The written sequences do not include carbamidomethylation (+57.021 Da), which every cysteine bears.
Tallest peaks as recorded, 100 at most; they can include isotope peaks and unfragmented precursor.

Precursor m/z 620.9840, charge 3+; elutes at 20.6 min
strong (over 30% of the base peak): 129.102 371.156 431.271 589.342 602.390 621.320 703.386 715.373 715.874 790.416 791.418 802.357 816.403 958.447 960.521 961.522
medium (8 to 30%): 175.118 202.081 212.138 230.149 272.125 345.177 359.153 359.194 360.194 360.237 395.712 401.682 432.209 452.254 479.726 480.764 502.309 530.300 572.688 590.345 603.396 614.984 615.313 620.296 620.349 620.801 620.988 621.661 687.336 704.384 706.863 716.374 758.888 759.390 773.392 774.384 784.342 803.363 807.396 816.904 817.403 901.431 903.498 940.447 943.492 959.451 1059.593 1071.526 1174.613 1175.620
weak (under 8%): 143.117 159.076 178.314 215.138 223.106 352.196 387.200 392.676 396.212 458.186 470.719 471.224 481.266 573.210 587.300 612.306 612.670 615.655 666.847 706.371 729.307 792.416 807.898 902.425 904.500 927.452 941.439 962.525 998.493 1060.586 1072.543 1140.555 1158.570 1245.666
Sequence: TKDSPSADVGLSNSAAGKR
Conf.: very high, 99%
Calculated mass: 1859.9337 Da
Error: -1.9 ppm
Peak labels:
internal-SA: 159.076
y1+: 175.118
internal-SN: 202.081
b2-H2O+: 212.138
b2+: 230.149
internal-SPS: 272.125
b3+: 345.177
y7++: 352.196
y3+: 360.237
internal-PSAD: 371.156
y8-NH3++: 387.200
b8-H2O++: 392.676
y8++: 395.712
y8++ 13C: 396.212
b8++: 401.682
y4+: 431.271
b4+: 432.209
y9++: 452.254
b10-H2O++: 470.719
b10-H2O++ 13C: 471.224
b10++: 479.726
y10++: 480.764
y10++ 13C: 481.266
y5+: 502.309
y11++: 530.300
y18+++: 587.300
y6+: 589.342
y6+ 13C: 590.345
prec-H2O+++: 614.984
prec-H2O+++ 13C: 615.313
prec+++: 620.988
prec+++ 13C: 621.320
y14++: 666.847
b7+: 687.336
y7+: 703.386
y7+ 13C: 704.384
y15-H2O++: 706.371
y15-NH3++: 706.863
y15++: 715.373
y15++ 13C: 715.874
y15++ 13C2: 716.374
y16++: 758.888
y16++ 13C: 759.390
y8-NH3+: 773.392
b8-H2O+: 784.342
y8+: 790.416
y8+ 13C: 791.418
y8+ 13C2: 792.416
b8+: 802.357
b8+ 13C: 803.363
y17-H2O++: 807.396
y17-H2O++ 13C: 807.898
y17++: 816.403
y17++ 13C: 816.904
y17++ 13C2: 817.403
b9+: 901.431
y9+: 903.498
y9+ 13C: 904.500
b10-H2O+: 940.447
y10-NH3+: 943.492
b10+: 958.447
b10+ 13C: 959.451
y10+: 960.521
y10+ 13C: 961.522
y10+ 13C2: 962.525
y11+: 1059.593
b11+: 1071.526
b12-H2O+: 1140.555
b12+: 1158.570
y12+: 1174.613
y12+ 13C: 1175.620
y13+: 1245.666

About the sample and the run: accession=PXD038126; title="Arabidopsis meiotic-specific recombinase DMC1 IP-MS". The sample derives from Arabidopsis thaliana. Proteolysis: trypsin. The peptide ions were fragmented by HCD; the mass spectrometer was Orbitrap Fusion Lumos.